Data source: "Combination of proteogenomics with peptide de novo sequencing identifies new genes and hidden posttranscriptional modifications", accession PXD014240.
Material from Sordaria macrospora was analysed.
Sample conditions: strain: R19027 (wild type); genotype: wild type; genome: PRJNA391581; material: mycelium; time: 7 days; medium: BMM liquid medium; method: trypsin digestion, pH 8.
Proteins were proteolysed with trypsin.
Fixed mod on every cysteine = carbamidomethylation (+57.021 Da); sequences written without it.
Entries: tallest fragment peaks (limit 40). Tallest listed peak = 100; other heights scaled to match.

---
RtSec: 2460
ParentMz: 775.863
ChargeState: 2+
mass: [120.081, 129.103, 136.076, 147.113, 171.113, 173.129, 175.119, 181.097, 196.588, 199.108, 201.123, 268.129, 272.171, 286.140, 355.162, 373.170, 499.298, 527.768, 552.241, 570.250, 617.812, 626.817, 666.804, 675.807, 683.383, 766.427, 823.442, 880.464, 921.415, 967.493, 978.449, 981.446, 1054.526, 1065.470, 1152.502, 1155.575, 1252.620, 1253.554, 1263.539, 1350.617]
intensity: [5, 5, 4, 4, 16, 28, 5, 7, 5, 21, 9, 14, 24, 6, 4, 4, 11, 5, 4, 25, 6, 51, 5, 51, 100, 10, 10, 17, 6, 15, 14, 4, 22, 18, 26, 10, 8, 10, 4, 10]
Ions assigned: {"y7": 683.383, "y14-H3PO4^2": 626.817, "y14^2": 675.807, "a2": 173.129, "y12": 1152.502, "y2": 272.171, "y12-H3PO4": 1054.526, "PT internal": 199.108, "y11": 1065.470, "y10-H3PO4": 880.464, "GL internal": 171.113, "y11-H3PO4": 967.493, "y10": 978.449, "PTS-H2O internal": 268.129, "y5": 499.298, "y14": 1350.617, "y13-H3PO4": 1155.575, "y13": 1253.554, "y9-H3PO4": 823.442, "y8-H3PO4": 766.427, "b2": 201.123, "y14-H3PO4": 1252.620, "PT-H2O internal": 181.097, "PTS internal": 286.140, "y9": 921.415, "y1": 175.119, "y14-H2O^2": 666.804, "y12-H3PO4^2": 527.768, "PTSS internal": 373.170}
First choice: SLPTSSGGT[Phospho]PSGGLPR (confidence 0.98)
PTMs: phosphorylation on T9
Elemental formula: C61H104N19O26P
Intensity explained: 88%
Bonds covered: 10 of 15
Protein's organism: Sordaria macrospora
Precursor neutral mass: 1549.711 Da